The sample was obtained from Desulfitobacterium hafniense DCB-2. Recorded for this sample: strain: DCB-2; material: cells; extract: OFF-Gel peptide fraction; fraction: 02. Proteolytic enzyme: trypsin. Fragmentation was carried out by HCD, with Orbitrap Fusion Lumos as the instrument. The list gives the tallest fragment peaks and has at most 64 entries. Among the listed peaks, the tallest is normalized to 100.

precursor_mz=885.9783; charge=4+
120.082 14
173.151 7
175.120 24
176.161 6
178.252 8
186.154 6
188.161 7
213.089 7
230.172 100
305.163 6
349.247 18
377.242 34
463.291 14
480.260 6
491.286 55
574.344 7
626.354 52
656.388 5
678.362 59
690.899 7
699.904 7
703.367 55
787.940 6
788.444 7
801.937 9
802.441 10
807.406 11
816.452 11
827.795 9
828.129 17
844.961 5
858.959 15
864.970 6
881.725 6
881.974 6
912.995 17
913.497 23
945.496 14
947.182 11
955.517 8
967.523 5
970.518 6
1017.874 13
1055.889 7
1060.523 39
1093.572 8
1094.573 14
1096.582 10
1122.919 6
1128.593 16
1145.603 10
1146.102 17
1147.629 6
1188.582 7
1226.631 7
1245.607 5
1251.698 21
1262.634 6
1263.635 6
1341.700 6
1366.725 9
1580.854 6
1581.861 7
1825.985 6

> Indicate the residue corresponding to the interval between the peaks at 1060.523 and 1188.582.
The spacing comes out at 128.059. That corresponds to glutamine (Q), residue mass 128.059.

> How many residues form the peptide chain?
Its length is 25 residues.

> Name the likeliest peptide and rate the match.
[TMT6plex]-FNPDLEDQGK[TMT6plex]NPFTLDSK[TMT6plex]EPTASFR 0.99

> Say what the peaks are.
175.12 = y1; 480.26 = y4; 678.36 = y6; 807.41 = y7; 1251.70 = y9; 626.35 = y9 2+; 1366.73 = y10; 1580.85 = y12; 913.00 = y14 2+; 827.80 = y18 3+; 377.24 = b1; 491.29 = b2; 703.37 = b4; 816.45 = b5; 945.50 = b6; 1060.52 = b7; 1188.58 = b8; 1245.61 = b9; 801.94 = b10 2+; 858.96 = b11 2+; 1145.60 = b16 2+; 1122.92 = b24 3+; 305.16 = y2-NH3; 349.25 = a1; 463.29 = a2; 881.73 = precursor-NH3 4+; 213.09 = PD internal; 574.34 = SK[TMT6plex]E internal; 120.08 = imm. F; 230.17 = intact tag; 802.44 = b10 2+ 13C; 828.13 = y18 3+ 13C; 881.97 = precursor-NH3 4+ 13C; 913.50 = y14 2+ 13C; 1146.10 = b16 2+ 13C; 1581.86 = y12 13C